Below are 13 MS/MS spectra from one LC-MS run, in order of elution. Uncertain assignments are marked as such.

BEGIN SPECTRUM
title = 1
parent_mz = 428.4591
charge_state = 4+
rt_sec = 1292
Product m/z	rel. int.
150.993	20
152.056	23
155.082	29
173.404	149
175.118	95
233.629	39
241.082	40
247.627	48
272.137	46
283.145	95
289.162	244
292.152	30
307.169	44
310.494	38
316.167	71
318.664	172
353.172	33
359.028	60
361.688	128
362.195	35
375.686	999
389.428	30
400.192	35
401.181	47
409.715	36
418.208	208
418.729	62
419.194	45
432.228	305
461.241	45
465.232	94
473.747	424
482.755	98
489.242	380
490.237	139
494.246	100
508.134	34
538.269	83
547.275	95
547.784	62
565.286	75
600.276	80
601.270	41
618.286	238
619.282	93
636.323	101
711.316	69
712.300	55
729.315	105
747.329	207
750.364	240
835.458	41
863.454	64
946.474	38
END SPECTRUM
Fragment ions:
y1: 175.118
y2: 289.162
y3: 418.208
y4: 489.242
y5: 618.286
y6: 747.329
b4: 494.246
b4(2+): 247.627
b5: 565.286
b5(2+): 283.145
b6: 636.323
b6(2+): 318.664
b7: 750.364
b7(2+): 375.686
b8: 863.454
b8(2+): 432.228
b9(2+): 482.755
b10(2+): 547.275
y2-NH3: 272.137
y3-H2O: 400.192
y3-NH3: 401.181
y5-H2O: 600.276
y6-H2O: 729.315
b9-H2O: 946.474
b9-H2O(2+): 473.747
b10-H2O(2+): 538.269
a8: 835.458
Possible identities: {"AREHAANLTQ[Deamidated]Q[Deamidated]AENR": "99%"}
Source protein: Cell wall synthesis protein Wag31 (FEAC_18950, A0A0D8FTG4)
Protein positions: 177-191

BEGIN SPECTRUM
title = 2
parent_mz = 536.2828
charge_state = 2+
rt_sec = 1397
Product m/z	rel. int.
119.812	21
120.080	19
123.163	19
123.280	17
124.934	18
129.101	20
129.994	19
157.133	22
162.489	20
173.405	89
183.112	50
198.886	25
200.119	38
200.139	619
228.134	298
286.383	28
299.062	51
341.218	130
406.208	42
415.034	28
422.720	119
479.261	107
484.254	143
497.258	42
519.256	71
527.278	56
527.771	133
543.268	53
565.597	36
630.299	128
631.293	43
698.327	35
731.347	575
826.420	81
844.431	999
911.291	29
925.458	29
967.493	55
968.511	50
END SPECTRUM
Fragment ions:
y3: 406.208
y4: 543.268
y5: 630.299
y6: 731.347
y7: 844.431
y7(2+): 422.720
y8(2+): 479.261
b2: 228.134
b3: 341.218
b8: 925.458
y1-H2O: 129.101
y7-H2O: 826.420
a2: 200.139
prec-H2O(2+): 527.278
prec-NH3(2+): 527.771
Possible identities: {"NLLTSHGW[Oxidation]K": "75%", "anything else": "25%"}

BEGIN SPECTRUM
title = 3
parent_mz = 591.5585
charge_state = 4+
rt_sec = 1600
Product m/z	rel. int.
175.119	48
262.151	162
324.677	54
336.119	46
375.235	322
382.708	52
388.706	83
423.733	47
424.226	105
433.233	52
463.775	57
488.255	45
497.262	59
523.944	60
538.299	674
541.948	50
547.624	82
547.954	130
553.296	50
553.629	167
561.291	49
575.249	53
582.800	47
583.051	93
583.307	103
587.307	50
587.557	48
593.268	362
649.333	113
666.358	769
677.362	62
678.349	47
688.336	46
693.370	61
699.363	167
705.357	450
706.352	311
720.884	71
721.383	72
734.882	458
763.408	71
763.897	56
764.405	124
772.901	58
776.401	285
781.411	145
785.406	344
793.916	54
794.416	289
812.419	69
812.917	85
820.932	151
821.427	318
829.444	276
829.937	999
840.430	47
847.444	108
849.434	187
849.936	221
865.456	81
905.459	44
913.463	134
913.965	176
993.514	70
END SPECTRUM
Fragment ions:
y1: 175.119
y2: 262.151
y3: 375.235
y4: 538.299
y5: 666.358
y6: 794.416
y14(2+): 781.411
y15(2+): 829.937
y15(3+): 553.629
b6: 705.357
b13(2+): 699.363
b14(2+): 734.882
b15(2+): 785.406
b15(3+): 523.944
b16(2+): 849.434
b17(2+): 913.463
y5-NH3: 649.333
y5-H2O(2+): 324.677
y6-H2O: 776.401
y6-H2O(2+): 388.706
y14-NH3(2+): 772.901
y15-H2O(2+): 820.932
y15-NH3(2+): 821.427
b5-NH3: 575.249
b6-NH3: 688.336
b16-H2O(2+): 840.430
a6: 677.362
prec-NH3(4+): 587.307
int. N[Deamidated]GY: 336.119
prec-NH3(4+) iso1: 587.557
b16(2+) iso1: 849.936
b17(2+) iso1: 913.965
Possible identities: {"KQN[Deamidated]GYIPGVRPGQ[Deamidated]ATQQYLSR": "75%", "KQ[Deamidated]NGYIPGVRPGQ[Deamidated]ATQQYLSR": "15%"}
Localization is not certain.
Source protein: Protein translocase subunit SecY (secY, A0A0D8FYR4)
Protein positions: 344-364

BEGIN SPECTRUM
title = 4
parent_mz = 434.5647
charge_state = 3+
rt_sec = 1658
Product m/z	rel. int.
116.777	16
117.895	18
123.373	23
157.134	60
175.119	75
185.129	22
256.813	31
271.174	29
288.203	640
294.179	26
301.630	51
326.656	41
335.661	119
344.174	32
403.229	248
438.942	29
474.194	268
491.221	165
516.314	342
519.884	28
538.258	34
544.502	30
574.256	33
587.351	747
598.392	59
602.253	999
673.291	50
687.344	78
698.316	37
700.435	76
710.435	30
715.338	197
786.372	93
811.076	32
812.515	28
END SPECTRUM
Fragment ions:
y1: 175.119
y2: 288.203
y3: 403.229
y4: 516.314
y5: 587.351
y5(2+): 294.179
y6: 700.435
b4: 474.194
b5: 602.253
b5(2+): 301.630
b6: 715.338
b7: 786.372
y2-NH3: 271.174
b6-NH3: 698.316
a5: 574.256
a6: 687.344
int. IA-CO: 157.134
int. IA: 185.129
Possible identities: {"SRN[Deamidated]DQIALDLR": "95%"}
Source protein: Argininosuccinate lyase (argH, A0A0D8FQB4)
Protein positions: 107-117

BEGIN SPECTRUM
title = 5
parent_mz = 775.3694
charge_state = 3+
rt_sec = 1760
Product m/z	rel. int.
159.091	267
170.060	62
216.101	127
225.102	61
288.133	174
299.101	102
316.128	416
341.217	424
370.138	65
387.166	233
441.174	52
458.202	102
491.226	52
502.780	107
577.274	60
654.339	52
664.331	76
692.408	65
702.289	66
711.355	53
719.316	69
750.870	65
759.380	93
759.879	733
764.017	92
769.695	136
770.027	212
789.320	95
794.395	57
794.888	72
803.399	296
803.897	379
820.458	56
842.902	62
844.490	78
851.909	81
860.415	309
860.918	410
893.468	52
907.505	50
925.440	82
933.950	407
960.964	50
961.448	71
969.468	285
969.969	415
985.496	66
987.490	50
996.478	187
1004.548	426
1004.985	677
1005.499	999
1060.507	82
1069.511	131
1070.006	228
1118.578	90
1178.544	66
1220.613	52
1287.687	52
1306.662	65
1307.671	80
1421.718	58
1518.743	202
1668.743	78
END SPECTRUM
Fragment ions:
y3: 341.217
y6: 692.408
y7: 820.458
y8: 907.505
y9: 1004.548
y9(2+): 502.780
y11: 1220.613
y12: 1307.671
y12(2+): 654.339
y13: 1421.718
y13(2+): 711.355
y14: 1518.743
y14(2+): 759.879
y15(2+): 803.399
y16(2+): 860.415
y17(2+): 933.950
y18(2+): 969.468
y19(2+): 1004.985
y20(2+): 1069.511
b2: 316.128
b3: 387.166
b4: 458.202
b6: 719.316
y14-H2O(2+): 750.870
y15-H2O(2+): 794.395
y15-NH3(2+): 794.888
y16-NH3(2+): 851.909
y17-NH3(2+): 925.440
y18-NH3(2+): 960.964
y19-NH3(2+): 996.478
y20-H2O(2+): 1060.507
b6-NH3: 702.289
b7-NH3: 789.320
a2: 288.133
prec-NH3(3+): 769.695
imm(W): 159.091
prec-NH3(3+) iso1: 770.027
y15(2+) iso1: 803.897
y16(2+) iso1: 860.918
y18(2+) iso1: 969.969
y20(2+) iso1: 1070.006
Possible identities: {"WEAAFNSPNSTN[Deamidated]PSQLTHPPK": "50%", "WEAAFNSPN[Deamidated]STNPSQLTHPPK": "45%"}
Localization is not certain.
Source protein: Uncharacterized protein (FEAC_25860, A0A0D8FRA9)
Protein positions: 221-241

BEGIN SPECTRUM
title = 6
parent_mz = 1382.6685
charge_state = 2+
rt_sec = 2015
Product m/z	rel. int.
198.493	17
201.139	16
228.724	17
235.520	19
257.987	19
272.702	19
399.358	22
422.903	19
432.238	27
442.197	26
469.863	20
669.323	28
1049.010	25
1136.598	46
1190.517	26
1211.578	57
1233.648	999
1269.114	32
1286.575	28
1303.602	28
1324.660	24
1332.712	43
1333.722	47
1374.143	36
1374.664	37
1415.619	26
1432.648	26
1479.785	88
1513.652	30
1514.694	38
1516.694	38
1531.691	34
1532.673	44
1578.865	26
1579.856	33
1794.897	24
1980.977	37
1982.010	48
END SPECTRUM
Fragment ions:
y3: 432.238
y11: 1136.598
y12: 1233.648
y13: 1332.712
y14: 1479.785
y15: 1578.865
y17: 1794.897
y19: 1980.977
y24(2+): 1211.578
b7: 669.323
b14: 1432.648
b15: 1531.691
b14-NH3: 1415.619
b15-H2O: 1513.652
b15-NH3: 1514.694
prec-NH3(2+): 1374.143
y13 iso1: 1333.722
y15 iso1: 1579.856
Possible identities: {"VENPAGTN[Deamidated]GQ[Deamidated]SEVFVPPSGHVAGVWAR": "85%", "anything else": "15%"}
Source protein: Phage tail sheath protein (FEAC_28460, A0A0D8FR14)
Protein positions: 323-349

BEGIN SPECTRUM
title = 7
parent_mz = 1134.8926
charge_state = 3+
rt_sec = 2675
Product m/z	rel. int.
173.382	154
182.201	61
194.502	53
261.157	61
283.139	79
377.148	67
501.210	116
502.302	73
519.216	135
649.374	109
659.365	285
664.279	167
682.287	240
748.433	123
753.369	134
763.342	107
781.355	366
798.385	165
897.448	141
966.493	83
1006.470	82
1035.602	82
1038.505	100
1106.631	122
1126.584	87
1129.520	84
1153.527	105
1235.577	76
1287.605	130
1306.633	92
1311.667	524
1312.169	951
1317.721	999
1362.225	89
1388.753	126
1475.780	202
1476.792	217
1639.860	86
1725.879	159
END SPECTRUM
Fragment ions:
y2: 261.157
y4: 502.302
y5: 649.374
y6: 748.433
y9: 1035.602
y10: 1106.631
y12: 1317.721
y12(2+): 659.365
y13: 1388.753
y14: 1475.780
y16: 1725.879
y25(2+): 1311.667
b3: 377.148
b5: 519.216
b6: 682.287
b7: 781.355
b10: 1006.470
b11: 1153.527
b5-H2O: 501.210
b6-H2O: 664.279
b7-H2O: 763.342
int. APN: 283.139
y25(2+) iso1: 1312.169
y14 iso1: 1476.792
Possible identities: {"SAW[Dioxidation]AAYVPGAFPDNVVSYSAPNASTVVFQLNK": "85%", "anything else": "15%"}
Source protein: Periplasmic oligopeptide-binding protein (oppA, A0A0D8FXN5)
Protein positions: 159-190

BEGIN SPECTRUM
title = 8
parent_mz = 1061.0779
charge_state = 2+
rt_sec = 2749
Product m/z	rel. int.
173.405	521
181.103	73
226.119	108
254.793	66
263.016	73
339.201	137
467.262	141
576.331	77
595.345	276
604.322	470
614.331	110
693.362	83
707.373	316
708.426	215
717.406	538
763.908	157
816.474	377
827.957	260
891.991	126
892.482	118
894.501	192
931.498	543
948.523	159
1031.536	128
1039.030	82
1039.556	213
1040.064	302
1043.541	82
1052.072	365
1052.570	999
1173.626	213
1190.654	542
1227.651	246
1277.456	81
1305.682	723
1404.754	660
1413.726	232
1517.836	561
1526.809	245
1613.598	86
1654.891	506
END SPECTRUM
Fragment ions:
y5: 595.345
y6: 708.426
y7: 894.501
y10: 1190.654
y11: 1305.682
y12: 1404.754
y13: 1517.836
y14: 1654.891
y14(2+): 827.957
y15(2+): 891.991
y16(2+): 948.523
b2: 226.119
b3: 339.201
b4: 467.262
b5: 604.322
b6: 717.406
b7: 816.474
b8: 931.498
b11: 1227.651
b11(2+): 614.331
b12: 1413.726
b12(2+): 707.373
b13: 1526.809
b13(2+): 763.908
y10-NH3: 1173.626
prec-H2O(2+): 1052.072
prec-NH3(2+): 1052.570
Possible identities: {"[Delta:H(2)C(2)]-QALQHLVDQPAWITSFLK": "85%", "anything else": "15%"}
Source protein: Periplasmic oligopeptide-binding protein (oppA, A0A0D8FXN5)
Protein positions: 373-390

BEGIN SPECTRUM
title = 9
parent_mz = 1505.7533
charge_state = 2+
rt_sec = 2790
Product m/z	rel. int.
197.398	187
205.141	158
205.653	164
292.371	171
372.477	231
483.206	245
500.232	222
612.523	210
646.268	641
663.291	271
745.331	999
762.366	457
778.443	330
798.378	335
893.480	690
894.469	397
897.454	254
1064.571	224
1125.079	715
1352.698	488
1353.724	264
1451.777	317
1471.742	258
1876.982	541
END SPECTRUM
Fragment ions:
y7: 778.443
y8: 893.480
y13: 1352.698
y14: 1451.777
y18: 1876.982
y22(2+): 1125.079
b5: 500.232
b6: 663.291
b7: 762.366
b5-NH3: 483.206
b6-NH3: 646.268
b7-NH3: 745.331
Possible identities: {"ANWGAYVPGAFPDNVVSTTAVN[Deamidated]ANTVVFK": "85%", "anything else": "15%"}
Source protein: Bacterial extracellular solute-binding protein (FEAC_09250, A0A0D8FVB3)
Protein positions: 144-172

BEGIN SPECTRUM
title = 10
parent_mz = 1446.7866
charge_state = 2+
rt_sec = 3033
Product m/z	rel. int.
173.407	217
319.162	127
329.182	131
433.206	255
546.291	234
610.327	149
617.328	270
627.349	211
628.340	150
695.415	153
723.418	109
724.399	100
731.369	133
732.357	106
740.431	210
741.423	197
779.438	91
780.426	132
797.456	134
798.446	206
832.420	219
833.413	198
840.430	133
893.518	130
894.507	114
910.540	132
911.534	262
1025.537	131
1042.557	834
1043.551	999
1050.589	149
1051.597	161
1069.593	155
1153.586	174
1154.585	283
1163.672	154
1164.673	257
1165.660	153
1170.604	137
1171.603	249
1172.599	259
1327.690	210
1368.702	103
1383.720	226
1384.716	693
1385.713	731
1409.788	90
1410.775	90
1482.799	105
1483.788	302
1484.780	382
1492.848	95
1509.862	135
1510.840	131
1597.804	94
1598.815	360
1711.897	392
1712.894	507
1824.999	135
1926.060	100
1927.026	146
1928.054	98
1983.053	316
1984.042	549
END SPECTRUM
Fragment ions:
y3: 319.162
y4: 433.206
y5: 546.291
y6: 617.328
y7: 731.369
y8: 832.420
y10: 1042.557
y11: 1171.603
y13: 1327.690
y14: 1384.716
y15: 1483.788
y16: 1598.815
y17: 1711.897
y20: 1983.053
b6: 627.349
b7: 740.431
b8: 797.456
b9: 910.540
y10-NH3: 1025.537
y11-H2O: 1153.586
y11-NH3: 1154.585
b6-NH3: 610.327
b8-H2O: 779.438
b8-NH3: 780.426
b9-NH3: 893.518
b11-H2O: 1050.589
b12-NH3: 1164.673
int. SQL: 329.182
y10 iso1: 1043.551
b11-H2O iso1: 1051.597
y11 iso1: 1172.599
y14 iso1: 1385.713
y15 iso1: 1484.780
y17 iso1: 1712.894
y20 iso1: 1984.042
Possible identities: {"LGQSQLLGLGTILDVGGVQ[Deamidated]PLTNALNDGK": "75%", "LGQSQLLGLGTILDVGGVQPLTN[Deamidated]ALNDGK": "15%"}
Localization is not certain.
Source protein: D-alanyl-D-alanine carboxypeptidase (FEAC_08450, A0A0D8FWD0)
Protein positions: 289-317

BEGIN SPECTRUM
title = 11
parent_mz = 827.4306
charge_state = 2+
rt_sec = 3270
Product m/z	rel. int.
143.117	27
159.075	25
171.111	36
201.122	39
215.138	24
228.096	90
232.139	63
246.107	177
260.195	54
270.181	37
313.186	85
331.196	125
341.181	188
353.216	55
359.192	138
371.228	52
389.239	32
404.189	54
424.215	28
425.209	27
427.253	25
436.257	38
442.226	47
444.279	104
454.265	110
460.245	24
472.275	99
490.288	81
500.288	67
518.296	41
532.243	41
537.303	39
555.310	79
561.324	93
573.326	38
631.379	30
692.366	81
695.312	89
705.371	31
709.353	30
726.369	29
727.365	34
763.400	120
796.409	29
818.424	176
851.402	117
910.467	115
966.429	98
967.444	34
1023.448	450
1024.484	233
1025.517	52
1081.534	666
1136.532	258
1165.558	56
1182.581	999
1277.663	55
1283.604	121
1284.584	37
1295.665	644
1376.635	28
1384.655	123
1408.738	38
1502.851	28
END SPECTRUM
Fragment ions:
y2: 260.195
y3: 389.239
y4: 490.288
y5: 561.324
y6: 692.366
y7: 763.400
y8: 910.467
y10: 1081.534
y11: 1182.581
y12: 1295.665
y13: 1408.738
b2: 159.075
b3: 246.107
b4: 359.192
b5: 472.275
b6: 573.326
y3-H2O: 371.228
y11-NH3: 1165.558
y12-H2O: 1277.663
b3-H2O: 228.096
b4-H2O: 341.181
b5-H2O: 454.265
b6-H2O: 555.310
b8-NH3: 727.365
a4: 331.196
a5: 444.279
prec-H2O(2+): 818.424
int. SI: 201.122
int. LT: 215.138
Possible identities: {"TGSILTGNFAMATQ[Deamidated]IK": "99%"}
Source protein: D-alanyl-D-alanine carboxypeptidase (FEAC_08450, A0A0D8FWD0)
Protein positions: 273-288

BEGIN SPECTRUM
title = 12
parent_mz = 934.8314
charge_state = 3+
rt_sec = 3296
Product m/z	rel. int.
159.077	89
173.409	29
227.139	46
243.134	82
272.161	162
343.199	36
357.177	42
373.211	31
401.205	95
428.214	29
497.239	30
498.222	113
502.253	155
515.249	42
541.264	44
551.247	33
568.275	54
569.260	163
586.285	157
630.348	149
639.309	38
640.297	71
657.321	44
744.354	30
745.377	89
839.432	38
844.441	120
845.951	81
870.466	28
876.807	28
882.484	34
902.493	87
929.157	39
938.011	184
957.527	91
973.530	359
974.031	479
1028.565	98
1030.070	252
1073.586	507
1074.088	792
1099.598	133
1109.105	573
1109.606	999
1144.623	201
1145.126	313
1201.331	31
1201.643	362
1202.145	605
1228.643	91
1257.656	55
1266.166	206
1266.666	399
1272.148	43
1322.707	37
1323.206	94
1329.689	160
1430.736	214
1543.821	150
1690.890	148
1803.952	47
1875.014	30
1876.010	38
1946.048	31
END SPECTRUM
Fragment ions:
y4: 502.253
y5: 630.348
y6: 745.377
y7: 844.441
y8: 957.527
y9: 1028.565
y10: 1099.598
y11: 1228.643
y12: 1329.689
y13: 1430.736
y14: 1543.821
y15: 1690.890
y15(2+): 845.951
y16(2+): 902.493
y17: 1875.014
y17(2+): 938.011
y18: 1946.048
y18(2+): 973.530
y19(2+): 1030.070
y20(2+): 1073.586
y21(2+): 1109.105
y22(2+): 1144.623
y23(2+): 1201.643
y24(2+): 1266.166
y25(2+): 1322.707
b2: 159.077
b3: 272.161
b4: 401.205
b5: 515.249
b6: 586.285
b7: 657.321
b8: 744.354
y24-NH3(2+): 1257.656
b5-H2O: 497.239
b5-NH3: 498.222
b6-H2O: 568.275
b6-NH3: 569.260
b7-H2O: 639.309
b7-NH3: 640.297
b9-H2O: 839.432
a4: 373.211
prec-NH3(3+): 929.157
int. LQ[Deamidated]: 243.134
int. VDK: 343.199
int. LQ[Deamidated]N: 357.177
int. ALQ[Deamidated]N: 428.214
y18(2+) iso1: 974.031
y20(2+) iso1: 1074.088
y21(2+) iso1: 1109.606
y22(2+) iso1: 1145.126
y23(2+) iso1: 1202.145
y24(2+) iso1: 1266.666
y25(2+) iso1: 1323.206
y17 iso1: 1876.010
Possible identities: {"SALQ[Deamidated]NAASIAALFLTTEAAIVDKPEEK": "98%"}
Source protein: Chaperonin GroEL (groL2, A0A0D8FWT3)
Protein positions: 503-529

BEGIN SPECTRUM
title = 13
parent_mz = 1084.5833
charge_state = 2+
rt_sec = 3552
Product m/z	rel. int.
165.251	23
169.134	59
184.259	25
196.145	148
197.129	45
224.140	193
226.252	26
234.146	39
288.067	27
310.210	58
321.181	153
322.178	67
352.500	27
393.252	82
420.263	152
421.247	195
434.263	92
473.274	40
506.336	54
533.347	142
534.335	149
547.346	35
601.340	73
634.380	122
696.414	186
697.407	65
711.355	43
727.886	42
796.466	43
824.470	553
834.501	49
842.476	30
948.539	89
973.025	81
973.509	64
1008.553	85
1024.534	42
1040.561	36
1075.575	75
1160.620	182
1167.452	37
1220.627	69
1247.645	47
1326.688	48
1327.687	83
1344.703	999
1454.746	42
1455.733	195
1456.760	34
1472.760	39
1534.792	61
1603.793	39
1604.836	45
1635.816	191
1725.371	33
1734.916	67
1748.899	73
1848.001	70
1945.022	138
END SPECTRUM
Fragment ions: nothing assigned
Possible identities: unidentified

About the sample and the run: The sample originates from Ferrimicrobium acidiphilum DSM 19497. Sample conditions: strain: DSM 19497; material: cells. The protein sample was treated with trypsin for digestion. Fragmentation: HCD; instrument: Orbitrap Fusion.